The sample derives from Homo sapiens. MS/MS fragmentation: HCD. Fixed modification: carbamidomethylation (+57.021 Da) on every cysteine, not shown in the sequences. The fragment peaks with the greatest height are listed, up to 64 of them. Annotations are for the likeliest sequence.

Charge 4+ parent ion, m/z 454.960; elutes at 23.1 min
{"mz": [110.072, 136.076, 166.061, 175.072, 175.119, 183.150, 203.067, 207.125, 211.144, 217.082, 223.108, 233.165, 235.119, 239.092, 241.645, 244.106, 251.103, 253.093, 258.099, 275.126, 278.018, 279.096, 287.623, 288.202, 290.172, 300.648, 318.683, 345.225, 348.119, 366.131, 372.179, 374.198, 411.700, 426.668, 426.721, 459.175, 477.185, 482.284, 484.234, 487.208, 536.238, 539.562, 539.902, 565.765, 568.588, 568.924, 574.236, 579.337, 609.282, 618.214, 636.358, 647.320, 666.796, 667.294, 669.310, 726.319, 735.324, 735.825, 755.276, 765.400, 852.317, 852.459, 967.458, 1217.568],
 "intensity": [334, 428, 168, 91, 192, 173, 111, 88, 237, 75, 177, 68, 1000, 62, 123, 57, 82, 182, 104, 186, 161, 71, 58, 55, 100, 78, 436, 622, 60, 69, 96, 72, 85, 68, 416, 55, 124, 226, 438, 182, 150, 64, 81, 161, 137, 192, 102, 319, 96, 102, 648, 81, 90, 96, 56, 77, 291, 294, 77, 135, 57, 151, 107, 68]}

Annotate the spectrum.
y1 175.12, y2 288.20, y3 345.23, y4 482.28, y4²⁺ 241.65, y5 579.34, y5²⁺ 290.17, y6 636.36, y6²⁺ 318.68, y7 765.40, y8²⁺ 426.72, y9 967.46, y9²⁺ 484.23, y10²⁺ 565.77, y11²⁺ 609.28, y12²⁺ 666.80, y13²⁺ 735.32, y14³⁺ 536.24, y15³⁺ 568.59, b2 211.14, b5²⁺ 300.65, y7-H2O²⁺ 374.20, y13-H2O²⁺ 726.32, b6-H2O 669.31, a2 183.15, int. DS-CO 175.07, int. DS 203.07, int. PH-CO 207.13, int. SE 217.08, int. SY-CO 223.11, int. PH 235.12, int. SY 251.10, int. HD 253.09, int. HH 275.13, int. YD 279.10, int. DSY-H2O 348.12, int. DSY 366.13, int. PHH 372.18, int. HHDS 477.19, int. PHHD 487.21, int. PHHDS 574.24, Imm-H 110.07, Imm-Y 136.08, y15³⁺ M+1 568.92, y12²⁺ M+1 667.29, y13²⁺ M+1 735.83

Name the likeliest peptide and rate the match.
LPHHDSYDSEGPHGLR - fairly confident

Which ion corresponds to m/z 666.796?
At m/z 666.796 the ion is y12²⁺, which denotes the last 12 residues (DSYDSEGPHGLR), charge 2+.

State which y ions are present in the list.
y1, y2, y3, y4, y5, y6, y7, y8, y9, y10, y11, y12, y13, y14 and y15.

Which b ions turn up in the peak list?
b2 and b5.

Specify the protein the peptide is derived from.
Gamma-glutamylaminecyclotransferase (GGACT, Q9BVM4), residues 131 to 146.